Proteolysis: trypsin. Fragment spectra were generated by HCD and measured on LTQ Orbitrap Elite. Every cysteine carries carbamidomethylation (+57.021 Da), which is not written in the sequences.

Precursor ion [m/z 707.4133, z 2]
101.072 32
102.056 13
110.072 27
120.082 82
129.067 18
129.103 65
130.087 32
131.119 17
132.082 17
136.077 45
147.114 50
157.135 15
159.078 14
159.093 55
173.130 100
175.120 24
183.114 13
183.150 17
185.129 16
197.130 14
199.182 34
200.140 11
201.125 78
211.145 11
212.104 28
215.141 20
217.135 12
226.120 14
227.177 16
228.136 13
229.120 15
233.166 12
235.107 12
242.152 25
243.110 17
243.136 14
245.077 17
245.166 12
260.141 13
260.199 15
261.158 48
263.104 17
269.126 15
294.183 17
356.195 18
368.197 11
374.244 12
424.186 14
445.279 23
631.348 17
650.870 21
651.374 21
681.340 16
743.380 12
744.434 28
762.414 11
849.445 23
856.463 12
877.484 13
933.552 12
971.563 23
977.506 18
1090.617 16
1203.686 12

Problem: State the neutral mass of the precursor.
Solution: Mass (neutral) 1412.812 Da, computed as (m/z − 1.00728) × 2.

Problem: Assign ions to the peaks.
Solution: [(120.08, "immonium F"), (129.10, "y1-H2O"), (147.11, "y1"), (261.16, "y2"), (130.09, "y1-NH3"), (445.28, "y4"), (651.37, "y12 2+ isotope"), (650.87, "y12 2+"), (183.15, "a2"), (269.13, "internal-PNG"), (856.46, "b8"), (933.55, "y8"), (1203.69, "y11"), (743.38, "b7"), (374.24, "y3"), (368.20, "internal-PNGV"), (211.15, "b2")]

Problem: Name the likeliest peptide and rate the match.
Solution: IPNGVDFLIAINK (confidence 0.99)

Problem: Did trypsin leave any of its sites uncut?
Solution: Count: 0.

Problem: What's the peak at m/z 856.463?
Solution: Ion: b8. m/z: 856.463. Corresponds to the first 8 residues (IPNGVDFL), charge 1+.

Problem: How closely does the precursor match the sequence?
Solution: +6.6 ppm, based on a calculated m/z of 707.4087.

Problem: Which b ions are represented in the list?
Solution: b2, b7 and b8.